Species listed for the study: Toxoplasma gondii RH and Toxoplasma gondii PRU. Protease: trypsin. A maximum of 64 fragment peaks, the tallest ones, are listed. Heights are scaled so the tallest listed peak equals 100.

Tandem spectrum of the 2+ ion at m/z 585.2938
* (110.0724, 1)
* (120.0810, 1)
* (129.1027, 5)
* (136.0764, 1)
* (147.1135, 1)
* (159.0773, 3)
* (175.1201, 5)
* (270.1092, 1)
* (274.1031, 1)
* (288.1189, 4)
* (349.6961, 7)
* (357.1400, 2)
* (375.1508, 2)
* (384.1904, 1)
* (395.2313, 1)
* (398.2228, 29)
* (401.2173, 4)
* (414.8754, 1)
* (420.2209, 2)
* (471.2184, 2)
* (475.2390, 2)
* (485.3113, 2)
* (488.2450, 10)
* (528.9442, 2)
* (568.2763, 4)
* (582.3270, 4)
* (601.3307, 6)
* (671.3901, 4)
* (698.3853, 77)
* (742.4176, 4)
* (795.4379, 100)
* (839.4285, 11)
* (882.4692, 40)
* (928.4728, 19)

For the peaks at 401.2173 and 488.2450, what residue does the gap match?
Gap 87.0277: serine (S), residue mass 87.0320.

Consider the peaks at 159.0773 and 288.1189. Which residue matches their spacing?
The peaks are 129.0416 apart, matching glutamate (E) with residue mass 129.0426.

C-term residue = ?
R (arginine).

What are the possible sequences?
TGESPPLSPER
Match confidence: 99%
Alternative assignments: none found

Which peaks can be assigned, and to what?
159.08: b2 | 175.12: y1 | 270.11: b3-H2O | 274.10: GES internal | 288.12: b3 | 349.70: y6^2 | 357.14: b4-H2O | 375.15: b4 | 384.19: y3-NH3 | 395.23: SPPL internal | 398.22: y7^2 | 401.22: y3 | 471.22: y4-NH3 | 488.25: y4 | 601.33: y5 | 698.39: y6 | 795.44: y7 | 882.47: y8

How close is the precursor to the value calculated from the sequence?
By calculation the m/z is 585.2935, which means an error of +0.5 ppm.

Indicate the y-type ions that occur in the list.
y1, y3, y4, y5, y6, y7 and y8.